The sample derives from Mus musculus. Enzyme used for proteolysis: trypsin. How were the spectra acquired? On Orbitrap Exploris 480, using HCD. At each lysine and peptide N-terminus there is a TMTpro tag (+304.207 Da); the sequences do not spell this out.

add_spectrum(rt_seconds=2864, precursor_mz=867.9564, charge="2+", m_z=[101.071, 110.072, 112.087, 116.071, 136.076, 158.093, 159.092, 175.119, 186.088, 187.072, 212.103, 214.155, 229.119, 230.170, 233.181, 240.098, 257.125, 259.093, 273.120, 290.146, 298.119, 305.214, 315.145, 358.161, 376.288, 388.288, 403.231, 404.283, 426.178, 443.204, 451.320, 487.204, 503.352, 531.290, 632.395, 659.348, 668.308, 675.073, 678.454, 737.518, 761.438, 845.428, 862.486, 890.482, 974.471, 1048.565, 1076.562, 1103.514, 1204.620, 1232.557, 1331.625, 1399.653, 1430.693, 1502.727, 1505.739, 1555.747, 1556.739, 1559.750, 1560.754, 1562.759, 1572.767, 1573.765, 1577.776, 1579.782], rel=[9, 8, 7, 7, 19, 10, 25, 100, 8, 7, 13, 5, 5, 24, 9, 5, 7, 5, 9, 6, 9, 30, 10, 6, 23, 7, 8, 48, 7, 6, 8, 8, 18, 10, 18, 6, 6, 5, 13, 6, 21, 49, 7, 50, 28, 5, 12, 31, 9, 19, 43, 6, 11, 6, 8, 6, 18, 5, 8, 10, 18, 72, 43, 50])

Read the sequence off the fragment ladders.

The precursor has m/z 867.9564 and charge 2+, which gives a neutral mass of 1733.898 Da.

y series, C-terminal residue first, counted from water plus a proton (19.018):
y1 175.119: +156.101 = R
y2 290.146: +115.027 = D
y3 403.231: +113.085 = L/I
y4 531.290: +128.059 = Q
y5 659.348: +128.058 = Q
y6 845.428: +186.080 = W
y7 974.471: +129.043 = E
y8 1103.514: +129.043 = E
y9 1232.557: +129.043 = E
y10 1331.625: +99.068 = V
From: last y ion; to: whole peptide (MH+); difference: 403.28 = V with the terminal +304.21

Reading the b ions from the N-terminus, with a proton (1.007) as the start:
b1 404.283: +403.276 = V with the terminal +304.21
b2 503.352: +99.069 = V
b3 632.395: +129.043 = E
b4 761.438: +129.043 = E
b5 890.482: +129.044 = E
b6 1076.562: +186.080 = W
b7 1204.620: +128.058 = Q

Answer: the peptide is VVEEEWQQIDR, with calculated mass 1733.891 Da. The steps do not tell L from I, so the letters chosen there are not shown by the ladders.

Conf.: 99%
Peak labels:
imm. Q: 101.071
imm. R-NH3: 112.087
y1-NH3: 158.093
imm. W: 159.092
y1: 175.119
internal VE: 229.119
internal QQ: 257.125
internal EE: 259.093
y2-NH3: 273.120
y2: 290.146
cleaved tag: 305.214
internal WQ: 315.145
internal VEE: 358.161
a1: 376.288
y3: 403.231
b1: 404.283
internal WQQ: 443.204
internal VEEE: 487.204
b2: 503.352
y4: 531.290
b3: 632.395
y5: 659.348
b4: 761.438
y6: 845.428
a5: 862.486
b5: 890.482
y7: 974.471
a6: 1048.565
b6: 1076.562
y8: 1103.514
b7: 1204.620
y9: 1232.557
y10: 1331.625